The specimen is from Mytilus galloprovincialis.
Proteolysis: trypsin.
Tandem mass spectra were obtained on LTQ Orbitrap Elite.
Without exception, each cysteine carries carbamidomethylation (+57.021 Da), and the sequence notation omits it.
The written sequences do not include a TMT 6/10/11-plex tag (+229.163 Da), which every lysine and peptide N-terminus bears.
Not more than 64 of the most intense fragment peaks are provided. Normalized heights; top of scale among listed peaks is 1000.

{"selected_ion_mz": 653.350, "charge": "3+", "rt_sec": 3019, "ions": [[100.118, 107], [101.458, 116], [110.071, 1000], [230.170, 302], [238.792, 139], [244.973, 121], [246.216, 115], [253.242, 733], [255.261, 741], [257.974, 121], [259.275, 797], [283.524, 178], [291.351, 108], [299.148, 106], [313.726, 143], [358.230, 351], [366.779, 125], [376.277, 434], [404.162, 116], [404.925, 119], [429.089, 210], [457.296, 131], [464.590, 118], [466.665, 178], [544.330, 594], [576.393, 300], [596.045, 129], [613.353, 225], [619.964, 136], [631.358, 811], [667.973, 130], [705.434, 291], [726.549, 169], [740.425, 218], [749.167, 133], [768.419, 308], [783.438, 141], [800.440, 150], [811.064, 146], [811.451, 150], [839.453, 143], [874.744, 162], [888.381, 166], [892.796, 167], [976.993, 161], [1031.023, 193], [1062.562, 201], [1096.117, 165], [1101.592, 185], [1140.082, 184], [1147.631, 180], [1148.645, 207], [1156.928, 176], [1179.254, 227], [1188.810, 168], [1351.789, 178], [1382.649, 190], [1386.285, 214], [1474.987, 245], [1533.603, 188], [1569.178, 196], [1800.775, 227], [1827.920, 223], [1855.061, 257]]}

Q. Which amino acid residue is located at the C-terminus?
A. Residue: lysine (K).

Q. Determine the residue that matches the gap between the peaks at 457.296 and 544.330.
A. A residue mass of 87.032, that of serine (S), matches the observed gap of 87.034.

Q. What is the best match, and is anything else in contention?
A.
1. QVSSHQDGGQESLK (0.99)

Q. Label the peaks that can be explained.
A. {"110.071": "immonium H", "631.358": "b4+", "544.330": "b3+", "376.277": "y1+", "358.230": "b1+", "768.419": "b5+", "230.170": "intact tag", "576.393": "y3+", "705.434": "y4+", "613.353": "b4-H2O+", "740.425": "a5+", "1062.562": "y8+", "1382.649": "b11+", "457.296": "b2+"}

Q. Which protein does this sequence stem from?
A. Golgin subfamily A member 2 (MGAL_10B043196, A0A8B6ECM3), residues 335 to 348.

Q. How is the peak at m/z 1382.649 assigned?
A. What appears at m/z 1382.649 is b11+, namely the first 11 residues (QVSSHQDGGQE), charge 1+.